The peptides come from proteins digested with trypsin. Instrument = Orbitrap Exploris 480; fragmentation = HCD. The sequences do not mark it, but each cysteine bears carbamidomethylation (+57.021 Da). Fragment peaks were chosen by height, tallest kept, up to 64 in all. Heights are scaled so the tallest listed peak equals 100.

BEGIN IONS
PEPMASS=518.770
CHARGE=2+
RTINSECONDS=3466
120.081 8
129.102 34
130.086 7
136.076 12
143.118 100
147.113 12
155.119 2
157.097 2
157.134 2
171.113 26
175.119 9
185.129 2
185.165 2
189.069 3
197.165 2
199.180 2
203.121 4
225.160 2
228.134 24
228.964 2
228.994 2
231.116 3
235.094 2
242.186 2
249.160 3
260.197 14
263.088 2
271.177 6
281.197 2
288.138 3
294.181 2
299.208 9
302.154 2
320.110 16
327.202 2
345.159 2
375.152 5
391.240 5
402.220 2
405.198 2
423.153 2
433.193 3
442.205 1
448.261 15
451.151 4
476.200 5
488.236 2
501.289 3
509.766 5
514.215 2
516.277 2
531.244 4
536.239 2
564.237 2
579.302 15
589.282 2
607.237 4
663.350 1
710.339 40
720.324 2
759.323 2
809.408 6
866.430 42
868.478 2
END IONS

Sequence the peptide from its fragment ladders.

Taking the precursor at m/z 518.770 with its charge of 2+, we get a neutral mass of 1035.525 Da.

y-ion ladder, read starting at the C-terminus, from H2O plus a proton (19.018):
y1 147.113: +128.095 = K
y2 260.197: +113.084 = L/I
y3 391.240: +131.043 = M
y4 448.261: +57.021 = G
y5 579.302: +131.041 = M
y6 710.339: +131.037 = M
y7 809.408: +99.069 = V
y8 866.430: +57.022 = G
Last y ion to MH+: 170.10 = possibly A + V, or G + L/I

We read the b series from the N-terminus, starting from a proton (1.007):
b2 171.113: +170.106 = possibly A + V, or G + L/I
b3 228.134: +57.021 = G
b4 327.202: +99.068 = V
b6 589.282: +262.080 = possibly D + F, or D + M(+15.99), or M + M

From these steps alone: [170.106 Da]GVMMGMLK. I and L are not distinguished.

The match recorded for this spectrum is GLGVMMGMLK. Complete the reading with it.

Gap 170.106 -> GL (170.106)
The peptide's calculated mass is 1035.528 Da.

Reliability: almost certain
Interpreted peaks:
129.10 y1-18
130.09 y1-17
143.12 a2
147.11 y1
157.10 int(GV)
171.11 b2
189.07 int(MG)
203.12 int(VM-28)
228.13 b3
231.12 int(VM)
235.09 int(MM-28)
242.19 y2-18
260.20 y2
263.09 int(MM)
288.14 int(GVM)
299.21 a4
302.15 int(GML)
320.11 int(MMG)
327.20 b4
391.24 y3
433.19 int(MGML)
448.26 y4
451.15 int(MMGM)
509.77 prec-18^2+
579.30 y5
589.28 b6
710.34 y6
809.41 y7
866.43 y8